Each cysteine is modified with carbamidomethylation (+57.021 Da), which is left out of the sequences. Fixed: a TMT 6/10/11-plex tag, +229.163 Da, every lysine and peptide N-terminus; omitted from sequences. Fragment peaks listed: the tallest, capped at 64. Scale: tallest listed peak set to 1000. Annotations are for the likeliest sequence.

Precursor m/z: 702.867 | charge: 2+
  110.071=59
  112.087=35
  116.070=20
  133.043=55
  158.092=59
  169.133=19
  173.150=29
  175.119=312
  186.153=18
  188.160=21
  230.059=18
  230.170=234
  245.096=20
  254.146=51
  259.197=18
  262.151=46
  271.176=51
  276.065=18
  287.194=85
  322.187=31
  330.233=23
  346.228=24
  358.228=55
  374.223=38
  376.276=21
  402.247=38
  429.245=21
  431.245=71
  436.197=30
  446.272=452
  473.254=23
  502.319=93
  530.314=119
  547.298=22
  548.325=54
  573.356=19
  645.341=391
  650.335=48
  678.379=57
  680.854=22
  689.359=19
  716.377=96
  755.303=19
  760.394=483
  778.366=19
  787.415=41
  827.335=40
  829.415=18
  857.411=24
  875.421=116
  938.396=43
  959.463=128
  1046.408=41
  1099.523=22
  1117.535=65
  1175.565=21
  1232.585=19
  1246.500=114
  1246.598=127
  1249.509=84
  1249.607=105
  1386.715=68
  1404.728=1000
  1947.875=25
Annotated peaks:
175.119 y1 +R
446.272 y4 +GTI
689.359 y7 +AGD
760.394 y8 +A
875.421 y9 +N[Deamidated]
287.194 b1 +G
374.223 b2 +S
431.245 b3 +G
530.314 b4 +V
645.341 b5 +N[Deamidated]
716.377 b6 +A
787.415 b7 +A
959.463 b9 +GD
1117.535 b11 +GT
158.092 y1-NH3
271.176 y2-NH3
429.245 y4-NH3
857.411 y9-H2O
1099.523 b11-H2O
259.197 a1
346.228 a2
502.319 a4
1404.728 parent
112.087 immonium R-NH3
230.170 cleaved tag
Proposed peptide: GSGVN[Deamidated]AAGDGTIR (confidence 99%)
Molecular formula: C54[13C]4H98N17[15N]O22; Backbone bonds with an ion: 10 of 12; Protein: Protein-glutamine gamma-glutamyltransferase K (TGM1, P22735); Taxon: Homo sapiens; Measured neutral mass: 1403.719 Da; Order taken from the database: G8-D9, G10-T11

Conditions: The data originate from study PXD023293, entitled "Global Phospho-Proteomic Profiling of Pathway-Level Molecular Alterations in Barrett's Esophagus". organism=Homo sapiens. Recorded for this sample: material: esophageal biopsy; multiplexed: Barrett's esophagus, paired adjacent normal and non-Barrett's control biopsies. Digest: trypsin. Data acquired on Q Exactive HF-X. Processing: isotope clusters collapsed and converted to charge 1; other peaks left as measured.